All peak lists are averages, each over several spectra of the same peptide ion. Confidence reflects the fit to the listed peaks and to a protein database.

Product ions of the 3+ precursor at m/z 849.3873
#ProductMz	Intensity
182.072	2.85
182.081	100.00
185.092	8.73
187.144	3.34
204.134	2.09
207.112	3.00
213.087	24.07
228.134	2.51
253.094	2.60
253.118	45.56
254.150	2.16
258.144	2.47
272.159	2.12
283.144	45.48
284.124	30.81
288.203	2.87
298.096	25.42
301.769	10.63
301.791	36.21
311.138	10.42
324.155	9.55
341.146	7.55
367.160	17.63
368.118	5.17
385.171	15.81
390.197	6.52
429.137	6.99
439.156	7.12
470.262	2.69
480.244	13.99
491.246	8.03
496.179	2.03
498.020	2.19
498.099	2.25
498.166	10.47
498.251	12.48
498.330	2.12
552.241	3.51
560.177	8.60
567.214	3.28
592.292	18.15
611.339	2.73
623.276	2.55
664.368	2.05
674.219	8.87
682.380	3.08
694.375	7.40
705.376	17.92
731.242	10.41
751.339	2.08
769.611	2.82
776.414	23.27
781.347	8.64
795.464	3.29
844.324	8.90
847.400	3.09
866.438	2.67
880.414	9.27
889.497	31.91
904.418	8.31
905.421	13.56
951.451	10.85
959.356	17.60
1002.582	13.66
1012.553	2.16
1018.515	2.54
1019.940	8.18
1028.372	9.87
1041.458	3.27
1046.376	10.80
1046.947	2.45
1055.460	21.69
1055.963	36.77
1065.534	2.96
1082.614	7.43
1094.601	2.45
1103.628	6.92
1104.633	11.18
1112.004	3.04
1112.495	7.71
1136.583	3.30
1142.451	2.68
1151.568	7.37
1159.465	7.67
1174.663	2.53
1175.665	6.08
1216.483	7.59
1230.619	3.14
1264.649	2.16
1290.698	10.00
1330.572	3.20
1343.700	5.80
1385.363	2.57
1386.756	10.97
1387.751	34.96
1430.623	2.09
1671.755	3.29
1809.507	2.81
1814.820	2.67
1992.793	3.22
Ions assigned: {"y1 +Y": 182.081, "y2 +A": 253.118, "y3 +A": 324.155, "b2 +HC[Carbamidomethyl]": 298.096, "b3 +M": 429.137, "b4 +M": 560.177, "b5 +N": 674.219, "b6 +G": 731.242, "b7 +L": 844.324, "b8 +D": 959.356, "b9 +S": 1046.376, "b10 +I": 1159.465, "b11 +G": 1216.483, "b13 +LT": 1430.623, "b15 +LQ": 1671.755, "b18^2+ +HDD": 1019.940, "b19^2+ +A": 1055.460, "b20^2+ +I": 1112.004, "b9-18": 1028.372, "b10-17": 1142.451, "b19-17^2+": 1046.947, "int GLT-18": 254.150, "int SIG": 258.144, "int GLT": 272.159, "int HDD": 368.118, "int HDDA": 439.156, "int QHDD": 496.179, "b19^2+ 13C": 1055.963, "b20^2+ 13C": 1112.495}
Candidate: HC[Carbamidomethyl]MMNGLDSIGLTLQHDDAIAAY
Certainty: 99%
Chemical formula: C107H168N30O36S3
Intensity explained: 38%
Backbone bonds with an ion: 17 of 22
From protein: 3-isopropylmalate dehydratase small subunit (leuD, P30126)
Position in protein: 170-192
Organism: Escherichia coli
Order not fixed by the main ion series: H1-C2, L12-T13, L14-Q15, H16-D18

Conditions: Organism(s): Escherichia coli. The method of fragmentation was HCD.